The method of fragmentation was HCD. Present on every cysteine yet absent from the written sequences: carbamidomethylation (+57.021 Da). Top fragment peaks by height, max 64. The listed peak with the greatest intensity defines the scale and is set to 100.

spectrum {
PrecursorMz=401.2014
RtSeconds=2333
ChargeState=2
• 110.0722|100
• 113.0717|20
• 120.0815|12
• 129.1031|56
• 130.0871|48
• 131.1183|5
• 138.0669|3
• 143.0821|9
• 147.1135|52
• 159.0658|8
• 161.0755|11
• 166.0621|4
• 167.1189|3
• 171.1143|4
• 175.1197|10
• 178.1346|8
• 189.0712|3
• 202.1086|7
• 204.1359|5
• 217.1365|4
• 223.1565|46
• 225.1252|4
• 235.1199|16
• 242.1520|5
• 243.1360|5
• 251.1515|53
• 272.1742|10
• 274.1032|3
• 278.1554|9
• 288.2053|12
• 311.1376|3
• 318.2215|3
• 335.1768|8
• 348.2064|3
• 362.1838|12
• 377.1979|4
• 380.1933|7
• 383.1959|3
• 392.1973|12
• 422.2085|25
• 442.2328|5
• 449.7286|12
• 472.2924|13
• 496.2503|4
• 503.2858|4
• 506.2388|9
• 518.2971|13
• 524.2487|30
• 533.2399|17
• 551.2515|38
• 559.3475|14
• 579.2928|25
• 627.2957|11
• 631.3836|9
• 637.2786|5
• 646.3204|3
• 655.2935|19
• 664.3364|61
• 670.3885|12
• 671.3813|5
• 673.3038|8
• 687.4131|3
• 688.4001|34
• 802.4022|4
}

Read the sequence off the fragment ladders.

In neutral form, the 2+ precursor at m/z 401.2014 has a mass of 800.388 Da.

Series: y; read from: C-terminus; start: water plus a proton (19.018):
y1 147.1135: +128.0957 = K
y2 278.1554: +131.0419 = M
y3 335.1768: +57.0214 = G
y4 422.2085: +87.0317 = S
y5 551.2515: +129.0430 = E
y6 664.3364: +113.0849 = L/I
From the end of the y ladder to the whole peptide (MH+): 137.06 = H

b ladder as read from the N-terminus, with a proton (1.007) as the base:
b2 251.1515: +250.1442 = maybe H + L/I; order not shown
b3 380.1933: +129.0418 = E
b5 524.2487: +144.0554 = maybe G + S; order not shown
b6 655.2935: +131.0448 = M
Remaining mass between the last b ion and MH+ - H2O: 128.09 = K

The assignment is HLESGMK, and calculation gives its mass as 800.385 Da. The masses do not tell L from I, so that choice is not read from the ladders.

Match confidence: firm, 99%
Peak identities: imm H = 110.0722; y1-H2O+ = 129.1031; y1-NH3+ = 130.0871; y1+ = 147.1135; internal GM-CO = 161.0755; internal GM = 189.0712; a2+ = 223.1565; internal LE-H2O = 225.1252; internal LE = 243.1360; b2+ = 251.1515; internal ESG = 274.1032; y2+ = 278.1554; y3+ = 335.1768; b3-H2O+ = 362.1838; b3+ = 380.1933; prec-H2O++ = 392.1973; y4+ = 422.2085; a5+ = 496.2503; b5-H2O+ = 506.2388; b5+ = 524.2487; y5-H2O+ = 533.2399; y5+ = 551.2515; a6+ = 627.2957; b6-H2O+ = 637.2786; y6-H2O+ = 646.3204; b6+ = 655.2935; y6+ = 664.3364